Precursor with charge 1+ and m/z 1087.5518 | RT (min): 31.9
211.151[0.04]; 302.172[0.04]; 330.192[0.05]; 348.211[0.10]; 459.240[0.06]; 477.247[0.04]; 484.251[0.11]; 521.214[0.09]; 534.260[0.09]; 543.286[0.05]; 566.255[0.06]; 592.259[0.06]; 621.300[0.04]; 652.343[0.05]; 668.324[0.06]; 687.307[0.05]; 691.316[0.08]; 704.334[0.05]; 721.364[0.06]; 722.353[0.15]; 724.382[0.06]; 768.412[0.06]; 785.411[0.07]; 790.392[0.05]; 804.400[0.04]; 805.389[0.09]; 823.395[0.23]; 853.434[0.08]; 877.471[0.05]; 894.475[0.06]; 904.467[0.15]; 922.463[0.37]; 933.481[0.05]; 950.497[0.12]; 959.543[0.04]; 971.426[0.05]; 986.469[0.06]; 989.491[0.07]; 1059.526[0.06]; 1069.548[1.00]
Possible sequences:
1. HPIEGSTTVF [99%]
Elemental formula: C49H74N12O16
Calculated mass: 1086.5346 Da
Error: +9.1 ppm
Share of listed intensity explained: 64%
Protein: Fatty acid synthase (FASN, P49327)
Protein positions: 2248-2257
Protein's organism: Homo sapiens
Fragment matches: 302.172 = int. TTV | 348.211 = b3 | 477.247 = b4 | 534.260 = b5 | 621.300 = b6 | 704.334 = b7-H2O | 722.353 = b7 | 805.389 = b8-H2O | 823.395 = b8 | 853.434 = y8 | 894.475 = a9 | 904.467 = b9-H2O | 922.463 = b9 | 950.497 = y9 | 1069.548 = prec-H2O

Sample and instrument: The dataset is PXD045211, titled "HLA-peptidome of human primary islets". The material is from Homo sapiens. Conditions of this sample: material: pancreatic islets; clinical group: non-diabetic donor; treatment: none (untreated); extract: HLA class I-bound peptides (W6/32 immunoprecipitation). The samples were not digested with a protease. Analysis was carried out on timsTOF SCP.